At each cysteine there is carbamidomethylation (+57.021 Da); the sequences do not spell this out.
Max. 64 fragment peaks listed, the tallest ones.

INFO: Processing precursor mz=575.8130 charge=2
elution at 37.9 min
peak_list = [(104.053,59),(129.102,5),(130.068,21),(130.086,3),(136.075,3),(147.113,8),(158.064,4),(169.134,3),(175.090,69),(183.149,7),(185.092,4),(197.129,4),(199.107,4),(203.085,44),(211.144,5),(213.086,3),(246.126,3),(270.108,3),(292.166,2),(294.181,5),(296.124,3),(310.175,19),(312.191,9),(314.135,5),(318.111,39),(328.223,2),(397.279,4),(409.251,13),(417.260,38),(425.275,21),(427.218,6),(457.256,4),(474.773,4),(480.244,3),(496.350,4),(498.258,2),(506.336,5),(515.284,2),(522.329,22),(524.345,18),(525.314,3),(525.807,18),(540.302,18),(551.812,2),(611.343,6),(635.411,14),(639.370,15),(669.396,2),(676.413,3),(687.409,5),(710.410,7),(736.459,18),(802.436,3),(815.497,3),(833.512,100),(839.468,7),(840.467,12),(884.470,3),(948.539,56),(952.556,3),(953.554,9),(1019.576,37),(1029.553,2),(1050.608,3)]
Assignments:
M immonium	104.053
y1-H2O+	129.102
y1-NH3+	130.086
Y immonium	136.075
y1+	147.113
a2+	175.090
DP-CO internal	185.092
PT internal	199.107
b2+	203.085
DP internal	213.086
y2-H2O+	292.166
PTI-H2O internal	294.181
DPT-H2O internal	296.124
y2+	310.175
PTI internal	312.191
DPT internal	314.135
b3+	318.111
TIL internal	328.223
y7++	417.260
PTIL internal	425.275
DPTI internal	427.218
y8++	474.773
y4+	522.329
PTILV internal	524.345
y5+	635.411
PTILVY internal	687.409
y6+	736.459
y7-H2O+	815.497
y7+	833.512
y8+	948.539
y9+	1019.576
Peptide candidates:
1. MADPTILVYK - secure
Modifications: none
Elemental formula: C53H87N11O15S
Error: +0.9 ppm
Neutral mass: 1149.611 Da
Order not shown by the fragments: L7-V8

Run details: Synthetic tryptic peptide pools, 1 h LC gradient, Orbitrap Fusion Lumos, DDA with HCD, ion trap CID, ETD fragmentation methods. The sample: run type: standard; material: synthetic tryptic peptide pool. Fragmentation = HCD. The sample consists of synthetic peptides.